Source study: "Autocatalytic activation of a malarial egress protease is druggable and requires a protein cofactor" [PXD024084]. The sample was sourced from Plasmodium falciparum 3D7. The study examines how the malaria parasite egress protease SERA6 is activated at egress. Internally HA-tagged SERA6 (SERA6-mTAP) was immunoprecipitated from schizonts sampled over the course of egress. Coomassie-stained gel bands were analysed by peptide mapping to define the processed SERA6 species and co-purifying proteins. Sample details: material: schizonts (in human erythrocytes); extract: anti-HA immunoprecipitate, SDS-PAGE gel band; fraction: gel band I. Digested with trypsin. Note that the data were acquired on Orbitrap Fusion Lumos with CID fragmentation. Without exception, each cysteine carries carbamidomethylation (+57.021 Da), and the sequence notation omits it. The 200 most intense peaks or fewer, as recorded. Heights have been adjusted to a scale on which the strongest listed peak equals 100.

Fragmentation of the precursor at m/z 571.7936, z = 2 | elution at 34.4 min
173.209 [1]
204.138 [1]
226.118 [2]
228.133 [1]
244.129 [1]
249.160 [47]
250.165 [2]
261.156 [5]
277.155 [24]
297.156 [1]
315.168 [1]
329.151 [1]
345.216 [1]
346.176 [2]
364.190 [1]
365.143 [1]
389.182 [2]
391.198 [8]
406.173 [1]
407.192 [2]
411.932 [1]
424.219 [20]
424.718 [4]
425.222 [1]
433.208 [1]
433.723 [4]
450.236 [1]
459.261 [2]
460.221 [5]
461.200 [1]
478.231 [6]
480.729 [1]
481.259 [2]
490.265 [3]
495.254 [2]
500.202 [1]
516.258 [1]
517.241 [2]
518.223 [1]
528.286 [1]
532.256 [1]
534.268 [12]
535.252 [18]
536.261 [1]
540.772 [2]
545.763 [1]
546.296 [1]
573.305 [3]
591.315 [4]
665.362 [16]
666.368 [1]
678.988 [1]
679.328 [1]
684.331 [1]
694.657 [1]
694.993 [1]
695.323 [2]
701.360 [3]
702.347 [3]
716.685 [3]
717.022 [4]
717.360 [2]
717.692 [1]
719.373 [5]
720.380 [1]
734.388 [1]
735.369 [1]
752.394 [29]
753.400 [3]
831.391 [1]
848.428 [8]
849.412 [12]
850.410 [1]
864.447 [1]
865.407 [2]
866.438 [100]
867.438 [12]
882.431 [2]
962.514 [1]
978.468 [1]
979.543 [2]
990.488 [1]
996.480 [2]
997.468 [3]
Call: YLNSIQYNK [0.99]
Formula: C52H79N13O16; Precursor error: -3.6 ppm; Backbone bonds with an ion: 8 of 8; Organism: Plasmodium falciparum; Specificity: one end was not made by the enzyme
Fragment matches: 228.13 (int LN), 244.13 (y2-NH3), 249.16 (a2), 250.17 (a2 13C), 261.16 (y2), 277.16 (b2), 297.16 (int LNS-H2O), 315.17 (int LNS), 391.20 (b3), 406.17 (int QYN), 407.19 (y3-NH3), 424.22 (y3), 425.22 (y3 13C), 433.72 (y7^2+), 450.24 (a4), 460.22 (b4-H2O), 461.20 (b4-NH3), 478.23 (b4), 481.26 (y8-H2O^2+), 490.27 (y8^2+), 534.27 (y4-H2O), 535.25 (y4-NH3), 591.32 (b5), 665.36 (y5), 666.37 (y5 13C), 701.36 (b6-H2O), 702.35 (b6-NH3), 719.37 (b6), 720.38 (b6 13C), 734.39 (y6-H2O), 735.37 (y6-NH3), 752.39 (y6), 753.40 (y6 13C), 848.43 (y7-H2O), 849.41 (y7-NH3), 850.41 (y7-NH3 13C), 865.41 (b7-NH3), 866.44 (y7), 867.44 (y7 13C), 882.43 (b7), 978.47 (b8-H2O), 996.48 (b8)